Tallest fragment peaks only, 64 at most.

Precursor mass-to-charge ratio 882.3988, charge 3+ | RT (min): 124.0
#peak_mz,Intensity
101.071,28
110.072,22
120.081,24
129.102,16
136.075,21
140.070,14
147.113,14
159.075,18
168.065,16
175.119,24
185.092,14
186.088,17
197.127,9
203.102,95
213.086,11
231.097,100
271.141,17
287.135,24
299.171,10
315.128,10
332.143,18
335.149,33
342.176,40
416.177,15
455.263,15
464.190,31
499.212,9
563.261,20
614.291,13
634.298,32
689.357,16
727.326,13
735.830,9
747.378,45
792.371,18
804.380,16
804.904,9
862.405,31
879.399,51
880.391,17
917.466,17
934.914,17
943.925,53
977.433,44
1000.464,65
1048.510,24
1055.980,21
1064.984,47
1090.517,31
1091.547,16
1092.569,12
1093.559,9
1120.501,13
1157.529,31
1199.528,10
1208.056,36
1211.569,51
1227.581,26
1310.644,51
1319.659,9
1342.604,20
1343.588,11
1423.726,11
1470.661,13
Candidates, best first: {"TETGQELEC[Propionamide]LQDHLDDLAVEC[Carbamidomethyl]R": 0.90}
Formula: C107H173N31O43S2; Calculated mass: 2644.1745 Da; Backbone bonds with an ion: 19 of 21; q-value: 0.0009; Taxon: Mus musculus; Measured neutral mass: 2644.175 Da; Order not fixed by the main ion series: T1-E2, G4-Q5
Ion assignments: 101.071 [immonium Q] | 110.072 [immonium H] | 159.075 [int. TG] | 175.119 [y1] | 186.088 [int. GQ] | 203.102 [a2] | 213.086 [b2-H2O] | 231.097 [b2] | 287.135 [int. TGQ] | 315.128 [int. GQE] | 332.143 [b3] | 335.149 [y2] | 416.177 [int. ETGQ] | 464.190 [y3] | 499.212 [b5-H2O] | 563.261 [y4] | 614.291 [y10++] | 634.298 [y5] | 727.326 [y12-NH3++] | 735.830 [y12++] | 747.378 [y6] | 792.371 [y13++] | 862.405 [y7] | 879.399 [y14++] | 934.914 [y15-H2O++] | 943.925 [y15++] | 977.433 [y8] | 1000.464 [y16++] | 1055.980 [y17-H2O++] | 1064.984 [y17++] | 1090.517 [y9] | 1120.501 [y18-NH3++] | 1157.529 [y19++] | 1199.528 [y20-NH3++] | 1208.056 [y20++] | 1227.581 [y10] | 1342.604 [y11] | 1470.661 [y12]

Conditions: Species: Mus musculus. Sample conditions: genotype: wild type; material: intestine; extract: integral membrane fraction (carbonate-extracted); time: adult. Digestion: trypsin.